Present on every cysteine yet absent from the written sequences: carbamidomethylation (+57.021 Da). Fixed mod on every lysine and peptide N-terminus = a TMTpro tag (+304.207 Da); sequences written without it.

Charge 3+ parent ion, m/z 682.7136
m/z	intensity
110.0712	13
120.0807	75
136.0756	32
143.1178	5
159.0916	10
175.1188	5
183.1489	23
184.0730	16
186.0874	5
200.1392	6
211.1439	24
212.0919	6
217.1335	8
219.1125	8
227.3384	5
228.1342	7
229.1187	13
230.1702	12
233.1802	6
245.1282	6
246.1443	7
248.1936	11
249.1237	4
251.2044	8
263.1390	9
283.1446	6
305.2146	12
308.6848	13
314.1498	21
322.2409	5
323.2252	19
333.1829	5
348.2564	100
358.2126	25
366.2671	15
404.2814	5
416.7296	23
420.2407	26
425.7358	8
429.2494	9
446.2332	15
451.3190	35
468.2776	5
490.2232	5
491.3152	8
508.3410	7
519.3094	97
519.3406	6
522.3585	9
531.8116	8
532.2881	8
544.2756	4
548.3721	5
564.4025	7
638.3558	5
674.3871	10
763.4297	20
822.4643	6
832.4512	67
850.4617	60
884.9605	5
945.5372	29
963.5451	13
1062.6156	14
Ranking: {"DVPFSIVYFPLFANL": "firm"}
Molecular formula: C96[13C]7H149N17[15N]2O24; Matched intensity: 57%; Backbone bonds with an ion: 8 of 14; Source protein: Mitochondrial glutamate carrier 1 (Slc25a22, A0A0G2K5L2); Protein's organism: Rattus norvegicus; Measured neutral mass: 2045.119 Da; Termini: one end was not made by the enzyme; Order not fixed by the main ion series: P3-F4, Y8-F9, P10-A13, N14-L15
Peak identities:
m/z 120.0807: imm(F)
m/z 136.0756: imm(Y)
m/z 183.1489: internal-PL-CO
m/z 186.0874: internal-AN
m/z 211.1439: internal-PL
m/z 217.1335: internal-PF-CO
m/z 219.1125: internal-FA
m/z 228.1342: y2-H2O+
m/z 229.1187: y2-NH3+
m/z 245.1282: internal-PF
m/z 246.1443: y2+
m/z 263.1390: internal-VY
m/z 305.2146: whole tag
m/z 358.2126: internal-FPL
m/z 420.2407: b1+
m/z 429.2494: internal-PLFA
m/z 491.3152: a2+
m/z 519.3094: b2+
m/z 674.3871: y6+
m/z 763.4297: b4+
m/z 822.4643: a5+
m/z 832.4512: b5-H2O+
m/z 850.4617: b5+
m/z 945.5372: b6-H2O+
m/z 963.5451: b6+
m/z 1062.6156: b7+

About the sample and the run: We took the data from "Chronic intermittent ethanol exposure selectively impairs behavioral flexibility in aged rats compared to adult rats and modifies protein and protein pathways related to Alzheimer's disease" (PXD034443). Taxonomy: Rattus norvegicus. The sample: material: hippocampus; time: young adult (8 weeks old at start); tmt mix: ethanol gavage and water gavage rats; fraction: 23. The digesting enzyme was trypsin. The measurements were made on Q Exactive HF.